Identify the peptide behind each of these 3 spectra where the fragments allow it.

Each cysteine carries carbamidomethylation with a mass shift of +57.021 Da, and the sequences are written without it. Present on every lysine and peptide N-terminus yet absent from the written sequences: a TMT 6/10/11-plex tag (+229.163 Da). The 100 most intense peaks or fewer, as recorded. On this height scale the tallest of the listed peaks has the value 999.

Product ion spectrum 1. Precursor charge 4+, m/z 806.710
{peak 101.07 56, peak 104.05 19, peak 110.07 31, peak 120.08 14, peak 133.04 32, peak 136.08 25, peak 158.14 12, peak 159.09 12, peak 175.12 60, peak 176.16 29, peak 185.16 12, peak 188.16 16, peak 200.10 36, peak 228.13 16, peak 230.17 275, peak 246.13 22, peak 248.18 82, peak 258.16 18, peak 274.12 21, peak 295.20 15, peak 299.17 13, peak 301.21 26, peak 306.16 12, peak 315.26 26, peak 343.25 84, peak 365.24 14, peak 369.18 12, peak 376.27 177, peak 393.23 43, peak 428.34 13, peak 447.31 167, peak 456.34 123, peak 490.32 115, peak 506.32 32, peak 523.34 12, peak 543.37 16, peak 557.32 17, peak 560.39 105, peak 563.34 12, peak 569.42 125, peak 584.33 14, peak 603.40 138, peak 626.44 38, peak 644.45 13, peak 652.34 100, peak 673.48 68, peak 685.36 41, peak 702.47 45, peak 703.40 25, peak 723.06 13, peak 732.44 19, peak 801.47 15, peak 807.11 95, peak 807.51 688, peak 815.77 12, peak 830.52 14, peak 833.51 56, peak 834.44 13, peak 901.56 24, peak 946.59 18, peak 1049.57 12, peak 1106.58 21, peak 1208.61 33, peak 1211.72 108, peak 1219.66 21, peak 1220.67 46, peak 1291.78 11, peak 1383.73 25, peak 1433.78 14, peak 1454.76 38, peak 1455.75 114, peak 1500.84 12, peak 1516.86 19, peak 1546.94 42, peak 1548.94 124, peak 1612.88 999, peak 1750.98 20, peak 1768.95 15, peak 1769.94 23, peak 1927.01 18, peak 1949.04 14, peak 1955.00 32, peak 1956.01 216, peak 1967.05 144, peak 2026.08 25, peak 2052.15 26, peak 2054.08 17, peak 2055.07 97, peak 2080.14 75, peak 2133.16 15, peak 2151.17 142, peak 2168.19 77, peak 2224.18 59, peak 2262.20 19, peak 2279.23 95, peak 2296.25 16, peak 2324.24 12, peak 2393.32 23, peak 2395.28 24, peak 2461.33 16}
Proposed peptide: SILCMPIKDHDGEVIGVAQVINK [98%]
PTMs: only the fixed ones
Monoisotopic mass: 3222.8077 Da
What each peak is: 101.07 is Imm-Q, 104.05 is Imm-M, 110.07 is Imm-H, 133.04 is Imm-C(cam), 230.17 is whole tag, 376.27 is y1, 490.32 is y2, 543.37 is b3, 603.40 is y3, 652.34 is b13^3+, 685.36 is b14^3+, 702.47 is y4, 703.40 is b4, 723.06 is b15^3+, 830.52 is y5, 834.44 is b5, 901.56 is y6, 1516.86 is b9, 1768.95 is b11, 1769.94 is b11 M+1, 1927.01 is a13, 1955.00 is b13, 2026.08 is a14, 2054.08 is b14, 2224.18 is b16

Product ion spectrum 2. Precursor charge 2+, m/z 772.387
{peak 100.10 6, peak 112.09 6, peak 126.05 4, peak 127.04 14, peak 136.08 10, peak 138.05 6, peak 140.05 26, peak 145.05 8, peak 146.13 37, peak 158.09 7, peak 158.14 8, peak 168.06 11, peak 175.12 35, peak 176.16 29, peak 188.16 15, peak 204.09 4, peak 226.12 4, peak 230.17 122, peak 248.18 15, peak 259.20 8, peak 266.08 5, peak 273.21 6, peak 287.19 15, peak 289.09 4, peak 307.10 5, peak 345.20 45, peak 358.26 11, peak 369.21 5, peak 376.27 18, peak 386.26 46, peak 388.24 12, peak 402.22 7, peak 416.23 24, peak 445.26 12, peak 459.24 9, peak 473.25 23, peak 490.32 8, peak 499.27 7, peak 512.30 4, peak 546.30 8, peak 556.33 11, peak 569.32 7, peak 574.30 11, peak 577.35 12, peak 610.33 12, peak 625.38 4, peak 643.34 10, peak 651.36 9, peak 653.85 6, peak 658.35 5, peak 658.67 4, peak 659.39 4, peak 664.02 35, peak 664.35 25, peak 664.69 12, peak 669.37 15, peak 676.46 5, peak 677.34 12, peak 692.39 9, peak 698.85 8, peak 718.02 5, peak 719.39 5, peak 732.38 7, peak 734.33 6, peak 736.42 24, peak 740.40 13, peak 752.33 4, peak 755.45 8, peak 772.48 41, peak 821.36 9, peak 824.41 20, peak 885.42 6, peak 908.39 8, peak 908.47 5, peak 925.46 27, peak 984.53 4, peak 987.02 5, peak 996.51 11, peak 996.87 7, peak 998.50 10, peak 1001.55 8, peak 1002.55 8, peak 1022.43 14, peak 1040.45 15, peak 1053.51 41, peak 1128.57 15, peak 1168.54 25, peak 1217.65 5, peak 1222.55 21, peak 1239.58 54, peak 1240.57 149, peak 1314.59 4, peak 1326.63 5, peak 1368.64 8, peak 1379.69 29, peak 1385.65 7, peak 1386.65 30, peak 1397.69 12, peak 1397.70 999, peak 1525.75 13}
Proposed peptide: none found

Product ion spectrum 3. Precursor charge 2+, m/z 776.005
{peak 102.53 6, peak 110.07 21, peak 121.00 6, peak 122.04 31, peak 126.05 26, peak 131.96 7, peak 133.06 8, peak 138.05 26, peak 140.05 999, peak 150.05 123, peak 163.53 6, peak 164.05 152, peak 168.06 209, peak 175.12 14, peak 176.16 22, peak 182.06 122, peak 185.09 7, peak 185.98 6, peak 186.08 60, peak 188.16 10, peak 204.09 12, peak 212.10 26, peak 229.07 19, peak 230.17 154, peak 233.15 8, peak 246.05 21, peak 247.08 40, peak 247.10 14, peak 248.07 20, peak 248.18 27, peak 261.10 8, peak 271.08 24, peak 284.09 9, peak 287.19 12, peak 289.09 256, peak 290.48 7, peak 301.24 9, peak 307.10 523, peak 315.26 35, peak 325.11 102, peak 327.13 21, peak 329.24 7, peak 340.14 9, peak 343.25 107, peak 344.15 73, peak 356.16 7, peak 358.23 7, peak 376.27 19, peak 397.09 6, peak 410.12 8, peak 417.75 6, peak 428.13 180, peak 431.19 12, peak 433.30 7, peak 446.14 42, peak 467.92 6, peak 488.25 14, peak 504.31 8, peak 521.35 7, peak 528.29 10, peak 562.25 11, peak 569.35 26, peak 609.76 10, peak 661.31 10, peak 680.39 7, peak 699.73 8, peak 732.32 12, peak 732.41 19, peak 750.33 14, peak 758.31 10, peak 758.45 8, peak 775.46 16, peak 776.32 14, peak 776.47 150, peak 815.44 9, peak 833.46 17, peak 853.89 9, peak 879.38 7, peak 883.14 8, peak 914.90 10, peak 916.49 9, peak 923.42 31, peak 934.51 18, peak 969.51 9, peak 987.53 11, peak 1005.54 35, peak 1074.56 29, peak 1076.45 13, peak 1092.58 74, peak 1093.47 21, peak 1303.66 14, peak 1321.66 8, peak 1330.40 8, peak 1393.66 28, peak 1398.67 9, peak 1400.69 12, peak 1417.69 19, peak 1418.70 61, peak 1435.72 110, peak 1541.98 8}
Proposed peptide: no reliable match

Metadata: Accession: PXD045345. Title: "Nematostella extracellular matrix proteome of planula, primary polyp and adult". The sample was sourced from Nematostella vectensis. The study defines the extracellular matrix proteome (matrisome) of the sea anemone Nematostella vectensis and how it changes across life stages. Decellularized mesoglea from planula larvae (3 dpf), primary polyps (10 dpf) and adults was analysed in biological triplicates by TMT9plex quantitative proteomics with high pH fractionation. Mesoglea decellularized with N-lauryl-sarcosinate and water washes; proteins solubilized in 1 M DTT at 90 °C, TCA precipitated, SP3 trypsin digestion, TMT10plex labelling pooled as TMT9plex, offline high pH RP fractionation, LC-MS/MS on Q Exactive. Recorded for this sample: material: decellularized mesoglea (extracellular matrix). Cleaved with trypsin. MS used: Q Exactive.